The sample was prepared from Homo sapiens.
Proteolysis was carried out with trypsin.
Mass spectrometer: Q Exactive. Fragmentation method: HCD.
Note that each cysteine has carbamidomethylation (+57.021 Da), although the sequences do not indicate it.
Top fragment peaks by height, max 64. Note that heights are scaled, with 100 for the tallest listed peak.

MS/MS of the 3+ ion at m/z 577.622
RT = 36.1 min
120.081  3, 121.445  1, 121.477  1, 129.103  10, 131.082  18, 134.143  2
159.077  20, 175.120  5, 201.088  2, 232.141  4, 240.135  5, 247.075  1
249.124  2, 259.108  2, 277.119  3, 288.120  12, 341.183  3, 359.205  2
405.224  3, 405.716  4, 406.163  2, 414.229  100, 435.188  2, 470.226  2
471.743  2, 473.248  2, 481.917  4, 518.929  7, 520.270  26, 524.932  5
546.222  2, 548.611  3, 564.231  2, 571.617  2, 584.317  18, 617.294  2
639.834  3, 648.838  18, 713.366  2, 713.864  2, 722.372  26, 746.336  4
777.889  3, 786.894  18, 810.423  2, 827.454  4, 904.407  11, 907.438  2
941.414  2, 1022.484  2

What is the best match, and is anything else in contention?
SAEFEKPDPTRNPSR (confidence 0.99)

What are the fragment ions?
- y7++, 414.229
- y9++, 520.270
- y12++, 722.372
- b2, 159.077
- y13++, 786.894
- a2, 131.082
- y11++, 648.838
- y10++, 584.317
- b3, 288.120
- b8, 904.407
- y1, 175.120
- y13+++, 524.932
- y12+++, 481.917
- y7, 827.454
- y7-NH3++, 405.716
- EF internal, 277.119
- Imm-F, 120.081
- y11-H2O++, 639.834
- y13-H2O++, 777.889
- y14+++, 548.611
- KPD internal, 341.183
- y7-H2O++, 405.224
- EF-CO internal, 249.124
- b4, 435.188
- y4, 473.248
- y3, 359.205
- y12-NH3++, 713.864
- b5, 564.231
- y7-NH3, 810.423
- y6-NH3, 713.366
- prec-H2O+++, 571.617
- AE internal, 201.088
- b5-H2O, 546.222
- EKPD internal, 470.226
- EF-H2O internal, 259.108
- EFE internal, 406.163
- y8++, 471.743